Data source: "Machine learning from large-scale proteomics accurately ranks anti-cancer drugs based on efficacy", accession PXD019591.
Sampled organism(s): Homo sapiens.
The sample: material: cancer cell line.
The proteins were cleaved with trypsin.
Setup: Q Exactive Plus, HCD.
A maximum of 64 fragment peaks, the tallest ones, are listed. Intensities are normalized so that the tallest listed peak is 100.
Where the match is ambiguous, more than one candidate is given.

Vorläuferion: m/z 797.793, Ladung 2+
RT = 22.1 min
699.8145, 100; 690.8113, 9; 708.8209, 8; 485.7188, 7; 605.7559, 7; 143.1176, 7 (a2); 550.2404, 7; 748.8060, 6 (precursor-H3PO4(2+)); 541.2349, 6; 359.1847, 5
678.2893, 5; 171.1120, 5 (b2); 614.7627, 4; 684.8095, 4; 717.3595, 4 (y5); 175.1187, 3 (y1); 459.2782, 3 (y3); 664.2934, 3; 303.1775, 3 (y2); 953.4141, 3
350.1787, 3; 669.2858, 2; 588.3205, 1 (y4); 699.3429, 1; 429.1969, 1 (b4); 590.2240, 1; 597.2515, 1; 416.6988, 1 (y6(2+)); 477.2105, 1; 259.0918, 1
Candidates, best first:
1. AVEES[Phospho]S[Phospho]DEERQR (99%)
Modified residues: phosphorylation on S5 and phosphorylation on S6 | Formula: C55H93N19O32P2 | Explained intensity: 16% | Cleavages seen: 8 of 11 | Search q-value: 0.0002 | Protein match: HIRA-interacting protein 3 (HIRIP3, Q9BW71) | Residues: 138-149 | Taxon: Homo sapiens | Measured neutral mass: 1593.571 Da | Order taken from the database: A1-V2